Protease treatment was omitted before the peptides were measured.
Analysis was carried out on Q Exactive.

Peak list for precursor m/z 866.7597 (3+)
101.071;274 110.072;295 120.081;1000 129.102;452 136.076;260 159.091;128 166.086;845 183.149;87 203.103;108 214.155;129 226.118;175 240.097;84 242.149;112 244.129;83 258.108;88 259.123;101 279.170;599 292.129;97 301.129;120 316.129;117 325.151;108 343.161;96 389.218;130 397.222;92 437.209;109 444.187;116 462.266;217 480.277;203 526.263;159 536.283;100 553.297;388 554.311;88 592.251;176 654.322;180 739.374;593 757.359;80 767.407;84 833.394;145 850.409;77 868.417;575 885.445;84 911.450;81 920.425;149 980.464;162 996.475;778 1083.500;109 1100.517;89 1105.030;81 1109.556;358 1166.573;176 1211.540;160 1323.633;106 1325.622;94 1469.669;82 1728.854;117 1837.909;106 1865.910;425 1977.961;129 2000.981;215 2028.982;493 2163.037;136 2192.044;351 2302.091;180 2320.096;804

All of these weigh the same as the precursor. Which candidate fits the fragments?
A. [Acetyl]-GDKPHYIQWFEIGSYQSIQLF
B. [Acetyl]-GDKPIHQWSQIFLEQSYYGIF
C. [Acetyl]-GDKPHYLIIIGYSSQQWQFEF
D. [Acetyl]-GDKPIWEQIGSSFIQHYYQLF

Chosen: D ([Acetyl]-GDKPIWEQIGSSFIQHYYQLF). Ion types: b and y; matched: 6 for A, 5 for B, 3 for C and 14 for D.

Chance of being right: 99%
Peak annotations: 101.071 imm Q | 110.072 imm H | 120.081 imm F | 136.076 imm Y | 159.091 imm W | 166.086 y(1) | 214.155 QI-CO internal | 240.097 EQ-H2O internal | 242.149 QI internal | 244.129 DK internal | 258.108 EQ internal | 279.170 y(2) | 292.129 YQ internal | 301.129 HY internal | 316.129 WE internal | 325.151 b(3)-H2O | 343.161 b(3) | 389.218 y(3)-H2O | 397.222 PIW internal | 444.187 WEQ internal | 526.263 PIWE internal | 553.297 b(5) | 592.251 QHYY internal | 654.322 PIWEQ internal | 739.374 b(6) | 767.407 PIWEQI internal | 850.409 b(7)-H2O | 868.417 b(7) | 996.475 b(8) | 1109.556 b(9) | 1166.573 b(10) | 1323.633 b(12)-NH3 | 1728.854 b(15) | 1837.909 a(16) | 1865.910 b(16) | 2000.981 a(17) | 2028.982 b(17) | 2192.044 b(18) | 2302.091 b(19)-H2O | 2320.096 b(19)